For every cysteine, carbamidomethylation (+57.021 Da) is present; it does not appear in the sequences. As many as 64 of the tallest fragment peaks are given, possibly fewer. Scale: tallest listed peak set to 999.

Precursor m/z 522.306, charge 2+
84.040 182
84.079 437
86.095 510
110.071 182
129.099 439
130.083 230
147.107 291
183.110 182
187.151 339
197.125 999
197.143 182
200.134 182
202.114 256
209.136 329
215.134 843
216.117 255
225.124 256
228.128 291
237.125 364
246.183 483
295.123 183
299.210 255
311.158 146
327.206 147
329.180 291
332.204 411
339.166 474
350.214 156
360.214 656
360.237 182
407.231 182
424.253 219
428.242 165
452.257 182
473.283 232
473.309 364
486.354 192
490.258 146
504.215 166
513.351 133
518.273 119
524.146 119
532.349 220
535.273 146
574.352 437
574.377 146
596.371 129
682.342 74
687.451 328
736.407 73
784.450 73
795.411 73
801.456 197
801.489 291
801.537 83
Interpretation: ELNLTLGGVK
Conf.: 99%
Theoretical neutral mass: 1042.6023 Da; Cleavages seen: 5 of 9; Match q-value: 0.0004; Species: Bacillus subtilis; Measured neutral mass: 1042.597 Da; Order taken from the database: E1-L2, L6-G8, V9-K10
Peak assignments: imm L/I (86.10), b2-H2O (225.12), y2 (246.18), internal LGGV (327.21), a3 (329.18), b3-H2O (339.17), b4-H2O (452.26), y5 (473.31), y6 (574.35), y7 (687.45), y8-NH3 (784.45), y8 (801.49)

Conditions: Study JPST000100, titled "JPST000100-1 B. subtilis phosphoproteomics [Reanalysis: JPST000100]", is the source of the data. The sample is from Bacillus subtilis. The sample: extract: phosphopeptide enrichment. The protease used was trypsin. Instrument = TripleTOF 5600.